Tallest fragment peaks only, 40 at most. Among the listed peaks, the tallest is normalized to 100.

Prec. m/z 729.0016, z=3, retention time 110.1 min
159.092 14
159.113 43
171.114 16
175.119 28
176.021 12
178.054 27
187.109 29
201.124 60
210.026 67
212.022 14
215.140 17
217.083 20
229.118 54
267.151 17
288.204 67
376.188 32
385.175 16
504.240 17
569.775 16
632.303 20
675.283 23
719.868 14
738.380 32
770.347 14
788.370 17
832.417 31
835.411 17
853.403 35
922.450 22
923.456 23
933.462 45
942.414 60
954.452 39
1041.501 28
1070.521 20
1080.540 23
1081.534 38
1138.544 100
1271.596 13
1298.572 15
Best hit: LTQDGC[Carbamidomethyl]IVC[Carbamidomethyl]PSTDSTFDLR
Match confidence: 0.99
Other possibilities: none
Formula: C90H145N25O34S2; Bonds covered: 11 of 18; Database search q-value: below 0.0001; Order taken from the database: L1-T2, Q3-C6, S14-D17
What each peak is:
- y1, 175.119
- b2, 215.140
- y2, 288.204
- FDL internal, 376.188
- y10²⁺, 569.775
- b6, 675.283
- y6, 738.380
- b7-H2O, 770.347
- b7, 788.370
- y7-H2O, 835.411
- y7, 853.403
- y8, 954.452
- y9, 1041.501
- y10, 1138.544
- y11, 1298.572

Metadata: Sampled organism(s): Arabidopsis thaliana. Sample conditions: material: seedlings, GFP immunoprecipitate. Protease used: trypsin. The spectra were recorded on Q Exactive Plus.